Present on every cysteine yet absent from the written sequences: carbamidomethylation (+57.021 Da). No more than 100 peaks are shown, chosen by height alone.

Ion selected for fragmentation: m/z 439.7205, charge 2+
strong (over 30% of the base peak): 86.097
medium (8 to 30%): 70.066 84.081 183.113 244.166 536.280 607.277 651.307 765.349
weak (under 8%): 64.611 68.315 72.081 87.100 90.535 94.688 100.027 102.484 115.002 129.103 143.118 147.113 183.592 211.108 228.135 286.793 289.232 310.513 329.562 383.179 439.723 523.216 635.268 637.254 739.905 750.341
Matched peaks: 86.097 imm L/I; 765.349 y7+; 70.066 imm P; 651.307 y6+; 84.081 imm K-NH3; 244.166 y2+; 87.100 imm L/I isotope; 147.113 y1+; 211.108 b2-NH3+; 129.103 y1-H2O+; 439.723 parent++; 228.135 b2+; 383.179 y7++
What it could be:
#1 LNDAQAPK with a sodium ion in place of a proton (+21.982 Da) (unlocalised) (0.90)
From protein: Immunoglobulin G-binding protein A (spa, P38507)
Taxon: Staphylococcus aureus
Neutral mass: 877.426 Da

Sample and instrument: Source species: Rattus norvegicus. Conditions of this sample: material: bone marrow mesenchymal stem cells (lysate); pull-down: anti-IPO7 antibody; extract: immunoprecipitate. Enzyme used for proteolysis: trypsin. MS/MS acquired on Q Exactive. Processing: isotope clusters collapsed and converted to charge 1; other peaks left as measured.